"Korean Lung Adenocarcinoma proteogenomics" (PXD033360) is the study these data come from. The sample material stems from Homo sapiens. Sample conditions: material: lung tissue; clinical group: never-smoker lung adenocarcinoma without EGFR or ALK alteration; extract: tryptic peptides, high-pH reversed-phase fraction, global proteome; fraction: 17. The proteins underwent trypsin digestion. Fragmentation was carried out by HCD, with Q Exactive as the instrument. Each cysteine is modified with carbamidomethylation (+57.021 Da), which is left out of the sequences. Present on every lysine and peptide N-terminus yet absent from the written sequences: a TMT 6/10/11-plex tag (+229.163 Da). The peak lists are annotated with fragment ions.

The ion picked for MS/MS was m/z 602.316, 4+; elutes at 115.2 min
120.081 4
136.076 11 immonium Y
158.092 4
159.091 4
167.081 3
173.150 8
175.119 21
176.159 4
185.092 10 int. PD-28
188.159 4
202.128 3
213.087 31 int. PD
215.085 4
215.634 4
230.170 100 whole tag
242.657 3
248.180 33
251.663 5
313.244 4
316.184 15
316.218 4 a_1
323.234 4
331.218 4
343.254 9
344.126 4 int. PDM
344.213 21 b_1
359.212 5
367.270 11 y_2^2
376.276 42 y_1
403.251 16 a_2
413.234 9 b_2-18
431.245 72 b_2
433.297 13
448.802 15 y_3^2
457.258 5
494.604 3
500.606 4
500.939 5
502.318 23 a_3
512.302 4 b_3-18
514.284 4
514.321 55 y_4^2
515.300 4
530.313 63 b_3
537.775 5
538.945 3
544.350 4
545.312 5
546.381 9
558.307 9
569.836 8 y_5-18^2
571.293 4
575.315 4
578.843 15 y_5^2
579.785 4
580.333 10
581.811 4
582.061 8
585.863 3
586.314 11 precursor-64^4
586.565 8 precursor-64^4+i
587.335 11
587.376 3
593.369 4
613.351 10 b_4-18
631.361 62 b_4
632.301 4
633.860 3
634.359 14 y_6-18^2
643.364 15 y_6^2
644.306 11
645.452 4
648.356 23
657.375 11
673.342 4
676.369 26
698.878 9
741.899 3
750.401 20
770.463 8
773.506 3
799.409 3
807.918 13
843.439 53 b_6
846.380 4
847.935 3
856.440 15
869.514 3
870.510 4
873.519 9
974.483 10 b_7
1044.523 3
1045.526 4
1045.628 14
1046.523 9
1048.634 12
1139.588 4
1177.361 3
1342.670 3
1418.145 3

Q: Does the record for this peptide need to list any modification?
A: Yes, list oxidation on M8.

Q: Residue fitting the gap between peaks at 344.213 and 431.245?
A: With a residue mass of 87.032, serine (S) matches the gap of 87.032.

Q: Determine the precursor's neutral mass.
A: 2405.235 Da. Working: subtract the proton mass 1.00728 from the m/z, then multiply by 4.

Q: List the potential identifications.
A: NSVTPDMM(ox)EEMYKK, probability 95%; else NSVTPDM(ox)MEEMYKK, probability 5%
Localization is not certain.